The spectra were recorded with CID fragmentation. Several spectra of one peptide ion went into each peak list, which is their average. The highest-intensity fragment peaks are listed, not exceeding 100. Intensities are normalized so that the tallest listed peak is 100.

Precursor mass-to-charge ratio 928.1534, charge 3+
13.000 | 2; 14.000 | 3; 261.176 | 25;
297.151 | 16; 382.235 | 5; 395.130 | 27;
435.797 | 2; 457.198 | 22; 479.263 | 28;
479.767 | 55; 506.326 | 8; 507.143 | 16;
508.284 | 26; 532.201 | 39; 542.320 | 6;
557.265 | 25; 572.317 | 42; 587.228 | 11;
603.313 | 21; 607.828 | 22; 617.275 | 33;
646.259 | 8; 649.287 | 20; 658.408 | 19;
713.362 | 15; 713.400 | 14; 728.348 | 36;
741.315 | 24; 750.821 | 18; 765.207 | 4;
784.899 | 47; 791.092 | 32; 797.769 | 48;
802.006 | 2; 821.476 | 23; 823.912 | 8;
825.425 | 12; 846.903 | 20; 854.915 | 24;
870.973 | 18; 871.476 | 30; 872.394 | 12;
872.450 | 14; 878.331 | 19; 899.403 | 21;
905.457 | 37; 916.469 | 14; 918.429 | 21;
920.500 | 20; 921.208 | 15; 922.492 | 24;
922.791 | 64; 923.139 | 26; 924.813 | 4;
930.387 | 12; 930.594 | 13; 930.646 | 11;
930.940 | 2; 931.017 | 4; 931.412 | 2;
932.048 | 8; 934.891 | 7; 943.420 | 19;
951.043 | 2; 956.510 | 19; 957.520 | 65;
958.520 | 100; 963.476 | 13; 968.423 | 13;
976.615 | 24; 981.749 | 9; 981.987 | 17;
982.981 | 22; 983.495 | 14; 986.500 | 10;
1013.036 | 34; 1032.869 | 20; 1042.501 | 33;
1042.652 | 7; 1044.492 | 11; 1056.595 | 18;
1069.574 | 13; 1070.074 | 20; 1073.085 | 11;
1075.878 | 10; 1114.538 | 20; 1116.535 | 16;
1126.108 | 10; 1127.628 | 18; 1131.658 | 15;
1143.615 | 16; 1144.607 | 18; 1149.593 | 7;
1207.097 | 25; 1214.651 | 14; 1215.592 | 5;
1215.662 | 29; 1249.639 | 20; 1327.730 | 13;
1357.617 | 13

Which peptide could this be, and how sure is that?
C[Carbamidomethyl]YAHILNAVAQDVIASVHGVVYNIR (prob. 0.99)

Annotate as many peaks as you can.
957.520 y8+
479.263 y8++
1056.595 y9+
1143.615 y10+
572.317 y10++
1214.651 y11+
607.828 y11++
1327.730 y12+
870.973 y16++
920.500 y17++
1013.036 y19++
1069.574 y20++
1126.108 y21++
395.130 b3+
532.201 b4+
872.394 b7+
943.420 b8+
1042.501 b9+
557.265 b10++
728.348 b13++
784.899 b14++
981.987 b18++
854.915 b16-H2O++
922.492 precursor-NH3+++
871.476 y16++ isotope
1070.074 y20++ isotope
1144.607 y10+ isotope

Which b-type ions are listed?
b3, b4, b7, b8, b9, b10, b13, b14 and b18.